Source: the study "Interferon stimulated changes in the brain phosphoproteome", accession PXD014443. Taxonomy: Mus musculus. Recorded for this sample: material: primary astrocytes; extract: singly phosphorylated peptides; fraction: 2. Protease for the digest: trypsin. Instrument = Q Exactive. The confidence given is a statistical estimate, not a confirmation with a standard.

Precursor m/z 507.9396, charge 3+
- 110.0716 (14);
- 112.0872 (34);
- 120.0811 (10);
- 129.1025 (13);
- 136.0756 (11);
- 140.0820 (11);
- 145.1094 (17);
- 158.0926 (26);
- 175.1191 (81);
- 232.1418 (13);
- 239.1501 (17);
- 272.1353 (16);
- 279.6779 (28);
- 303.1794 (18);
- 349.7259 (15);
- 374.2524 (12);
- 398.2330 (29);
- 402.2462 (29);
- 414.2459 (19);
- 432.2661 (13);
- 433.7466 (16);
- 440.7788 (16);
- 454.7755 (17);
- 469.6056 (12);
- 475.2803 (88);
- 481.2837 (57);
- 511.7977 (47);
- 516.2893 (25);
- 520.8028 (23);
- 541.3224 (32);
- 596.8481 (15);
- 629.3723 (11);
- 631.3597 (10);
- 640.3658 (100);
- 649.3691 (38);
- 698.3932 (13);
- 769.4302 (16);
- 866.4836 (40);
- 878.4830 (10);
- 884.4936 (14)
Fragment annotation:
  112.09 imm R-NH3
  145.11 tag ion
  158.09 y1-NH3
  175.12 y1
  232.14 b1
  272.14 y2-NH3
  279.68 b4++
  303.18 b2
  374.25 a3
  398.23 b7-H3PO4++
  402.25 b3
  433.75 y8-H3PO4++
  454.78 b8-H3PO4++
  475.28 precursor-H3PO4+++
  511.80 b9-H3PO4++
  516.29 y4
  541.32 b4-NH3
  596.85 y11-H3PO4++
  629.37 y5
  698.39 y6-H3PO4
  769.43 y7-H3PO4
  866.48 y8-H3PO4
Call: (+144.10)-SAVRPAS(+79.97)LNLNR, 99%
Monoisotopic mass: 1520.7946 Da
Error: +1.5 ppm
Share of listed intensity explained: 61%
Backbone bonds with an ion: 7 of 11
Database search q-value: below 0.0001
Source protein: Dedicator of cytokinesis protein 7 (Dock7, Q8R1A4)
Position in protein: 882-893
Species: Mus musculus
Observed mass: 1520.797 Da